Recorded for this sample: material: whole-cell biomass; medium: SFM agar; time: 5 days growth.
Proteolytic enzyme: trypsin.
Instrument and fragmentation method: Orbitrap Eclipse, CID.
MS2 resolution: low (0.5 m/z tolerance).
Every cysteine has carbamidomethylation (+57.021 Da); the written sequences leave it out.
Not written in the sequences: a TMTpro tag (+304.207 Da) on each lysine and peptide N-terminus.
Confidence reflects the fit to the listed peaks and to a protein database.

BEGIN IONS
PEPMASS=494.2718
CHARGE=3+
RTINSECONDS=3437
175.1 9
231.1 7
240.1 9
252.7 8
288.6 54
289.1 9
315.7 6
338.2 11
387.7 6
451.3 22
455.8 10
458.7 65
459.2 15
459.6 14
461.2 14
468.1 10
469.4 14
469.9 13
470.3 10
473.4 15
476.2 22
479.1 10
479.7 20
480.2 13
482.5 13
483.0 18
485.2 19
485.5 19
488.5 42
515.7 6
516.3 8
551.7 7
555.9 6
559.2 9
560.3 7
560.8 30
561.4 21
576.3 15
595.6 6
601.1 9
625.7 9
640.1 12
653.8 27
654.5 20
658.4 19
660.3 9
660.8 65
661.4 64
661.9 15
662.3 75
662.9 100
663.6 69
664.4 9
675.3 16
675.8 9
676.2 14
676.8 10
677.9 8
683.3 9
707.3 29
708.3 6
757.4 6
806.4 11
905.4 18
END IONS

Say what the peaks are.
y1 (175.1), b1^2 (231.1), y4^2 or b2^2 (288.6), b3^2 (338.2), b4^2 (387.7), b1 (461.2), precursor-H2O^3 (488.5), b7-H2O^2 (551.7), b2-NH3 or y4-NH3 (559.2), b7^2 (560.8), b2 or y4 (576.3), b8^2 (653.8), b3-NH3 (658.4), b3 (675.3), y5 (707.3), y5 isotope (708.3), b4-NH3 (757.4), y6 (806.4), y7 or b5 (905.4)

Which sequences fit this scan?
RDVVMTNWR
Certainty: 0.99